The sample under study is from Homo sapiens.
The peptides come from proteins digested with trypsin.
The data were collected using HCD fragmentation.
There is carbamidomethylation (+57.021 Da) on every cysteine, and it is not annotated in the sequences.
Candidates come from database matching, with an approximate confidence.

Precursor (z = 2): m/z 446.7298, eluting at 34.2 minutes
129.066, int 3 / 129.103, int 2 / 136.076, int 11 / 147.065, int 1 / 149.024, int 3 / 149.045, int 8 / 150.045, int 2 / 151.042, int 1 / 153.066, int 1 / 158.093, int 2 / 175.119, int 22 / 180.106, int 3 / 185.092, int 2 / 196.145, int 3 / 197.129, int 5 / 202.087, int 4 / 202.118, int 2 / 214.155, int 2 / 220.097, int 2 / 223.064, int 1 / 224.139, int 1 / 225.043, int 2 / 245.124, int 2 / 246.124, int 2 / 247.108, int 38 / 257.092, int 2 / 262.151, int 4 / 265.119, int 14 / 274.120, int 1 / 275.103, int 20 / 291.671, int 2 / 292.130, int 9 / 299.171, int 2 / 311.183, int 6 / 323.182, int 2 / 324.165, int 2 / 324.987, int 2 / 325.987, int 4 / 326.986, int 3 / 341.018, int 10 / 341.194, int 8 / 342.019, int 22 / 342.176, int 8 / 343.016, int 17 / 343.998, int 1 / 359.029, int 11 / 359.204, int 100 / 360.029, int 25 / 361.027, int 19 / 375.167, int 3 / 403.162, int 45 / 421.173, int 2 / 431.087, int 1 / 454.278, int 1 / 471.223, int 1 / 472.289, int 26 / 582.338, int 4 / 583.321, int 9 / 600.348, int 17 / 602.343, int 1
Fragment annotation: 175.119 y1 +R, 262.151 y2 +S, 359.204 y3 +P, 472.289 y4 +I, 600.348 y5 +Q, 421.173 b3 +Q[Deamidated]YQ, 158.093 y1-17, 245.124 y2-17, 341.194 y3-18, 342.176 y3-17, 454.278 y4-18, 582.338 y5-18, 583.321 y5-17, 291.671 y5-18(2+), 275.103 b2-18, 403.162 b3-18, 265.119 a2, 185.092 internal-PS, 292.130 internal-YQ, 136.076 imm Y
First choice: Q[Deamidated]YQIPSR
ID confidence: high, 98%
Runners-up: none
Mods: deamidation on Q1
Formula: C39H61N11O13
Error: +0.0 ppm
Bond coverage: 5 of 6
Neutral mass: 891.445 Da
Stretches of unproven order: Q1-Y2